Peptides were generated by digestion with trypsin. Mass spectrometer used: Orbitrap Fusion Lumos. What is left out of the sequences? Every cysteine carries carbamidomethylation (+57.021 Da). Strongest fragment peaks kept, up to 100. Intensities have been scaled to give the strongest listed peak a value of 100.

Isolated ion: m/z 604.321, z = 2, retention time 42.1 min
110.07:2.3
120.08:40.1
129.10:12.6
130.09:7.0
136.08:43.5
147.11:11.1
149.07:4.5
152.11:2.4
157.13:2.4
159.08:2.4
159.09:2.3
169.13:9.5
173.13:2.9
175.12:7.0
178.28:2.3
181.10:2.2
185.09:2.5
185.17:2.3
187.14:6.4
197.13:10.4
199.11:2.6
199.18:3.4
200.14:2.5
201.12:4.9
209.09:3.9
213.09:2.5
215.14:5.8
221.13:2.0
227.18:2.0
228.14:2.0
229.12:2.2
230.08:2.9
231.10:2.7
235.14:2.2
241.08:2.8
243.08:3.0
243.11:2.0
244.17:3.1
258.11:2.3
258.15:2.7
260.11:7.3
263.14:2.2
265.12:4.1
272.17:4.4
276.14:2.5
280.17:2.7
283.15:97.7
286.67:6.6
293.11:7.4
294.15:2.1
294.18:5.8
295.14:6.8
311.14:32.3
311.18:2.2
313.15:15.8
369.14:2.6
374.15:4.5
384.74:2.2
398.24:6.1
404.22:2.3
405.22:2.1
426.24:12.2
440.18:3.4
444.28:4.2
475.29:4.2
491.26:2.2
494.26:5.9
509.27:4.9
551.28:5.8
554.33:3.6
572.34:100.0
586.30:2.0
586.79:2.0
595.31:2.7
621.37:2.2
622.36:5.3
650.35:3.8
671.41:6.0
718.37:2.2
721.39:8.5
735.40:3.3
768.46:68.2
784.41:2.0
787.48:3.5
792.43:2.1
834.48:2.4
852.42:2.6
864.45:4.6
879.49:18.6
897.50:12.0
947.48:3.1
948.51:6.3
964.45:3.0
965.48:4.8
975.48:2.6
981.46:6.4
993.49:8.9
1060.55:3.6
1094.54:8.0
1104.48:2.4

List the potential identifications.
FYEPVPSQIK
Confidence in the match: firm, 99%

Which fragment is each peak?
120.08 is F immonium; 129.10 is y1-H2O; 130.09 is y1-NH3; 136.08 is Y immonium; 147.11 is y1; 169.13 is int(PV-CO); 185.09 is int(PS); 197.13 is int(PV); 265.12 is int(YE-CO); 283.15 is a2; 286.67 is y5 2+; 293.11 is int(YE); 294.18 is int(PVP); 295.14 is int(PSQ-H2O); 311.14 is b2; 313.15 is int(PSQ); 384.74 is y7 2+; 426.24 is int(PSQI); 440.18 is b3; 475.29 is y4; 509.27 is int(PVPSQ); 554.33 is y5-H2O; 572.34 is y5; 622.36 is int(PVPSQI); 671.41 is y6; 768.46 is y7; 879.49 is y8-H2O; 897.50 is y8

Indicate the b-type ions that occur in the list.
b2 and b3.

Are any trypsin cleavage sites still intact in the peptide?
Zero.

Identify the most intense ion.
m/z 572.34 is due to y5, that is, the last 5 residues (PSQIK), charge 1+.

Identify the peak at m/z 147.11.
m/z 147.11 is due to y1, that is, the last residue (K), charge 1+.